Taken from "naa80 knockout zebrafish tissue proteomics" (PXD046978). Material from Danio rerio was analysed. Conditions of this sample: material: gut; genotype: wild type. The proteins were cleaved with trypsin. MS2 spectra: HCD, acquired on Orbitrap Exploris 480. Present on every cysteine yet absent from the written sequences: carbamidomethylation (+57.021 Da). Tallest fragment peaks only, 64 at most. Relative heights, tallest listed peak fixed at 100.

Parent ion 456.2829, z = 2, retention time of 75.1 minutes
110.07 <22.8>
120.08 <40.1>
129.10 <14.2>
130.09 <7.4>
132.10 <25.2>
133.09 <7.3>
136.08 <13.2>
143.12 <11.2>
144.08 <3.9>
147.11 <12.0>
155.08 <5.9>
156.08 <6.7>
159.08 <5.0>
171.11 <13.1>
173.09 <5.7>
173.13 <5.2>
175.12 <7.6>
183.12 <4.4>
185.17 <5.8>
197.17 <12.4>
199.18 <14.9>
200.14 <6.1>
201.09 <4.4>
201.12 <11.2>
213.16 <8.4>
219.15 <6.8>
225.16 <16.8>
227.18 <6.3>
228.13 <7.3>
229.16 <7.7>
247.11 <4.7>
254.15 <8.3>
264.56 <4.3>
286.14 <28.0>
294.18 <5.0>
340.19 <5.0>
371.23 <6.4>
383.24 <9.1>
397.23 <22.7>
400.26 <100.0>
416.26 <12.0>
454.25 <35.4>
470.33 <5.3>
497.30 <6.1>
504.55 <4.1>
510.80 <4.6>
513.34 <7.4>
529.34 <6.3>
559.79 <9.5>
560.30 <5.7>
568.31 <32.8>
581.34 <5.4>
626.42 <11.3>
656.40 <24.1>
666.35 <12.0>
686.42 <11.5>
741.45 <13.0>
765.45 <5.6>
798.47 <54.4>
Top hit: IGDLIPGVK [0.99]
Modifications: none; Elemental formula: C42H74N10O12; Precursor error: +2.7 ppm; Explained intensity: 39%; From protein: Monocarboxylate transporter 8 (slc16a2, G8XYX6); Protein positions: 364-372; Species: Danio rerio; Observed mass: 910.551 Da; Order not fixed by the main ion series: P6-V8
Ion assignments: y1 = 147.11, y4 = 400.26, y5 = 513.34, y6 = 626.42, y7 = 741.45, y7^2 = 371.23, y8 = 798.47, b2 = 171.11, b3 = 286.14, b8 = 765.45, y1-H2O = 129.10, y1-NH3 = 130.09, y2-NH3 = 229.16, a2 = 143.12, internal PGV = 254.15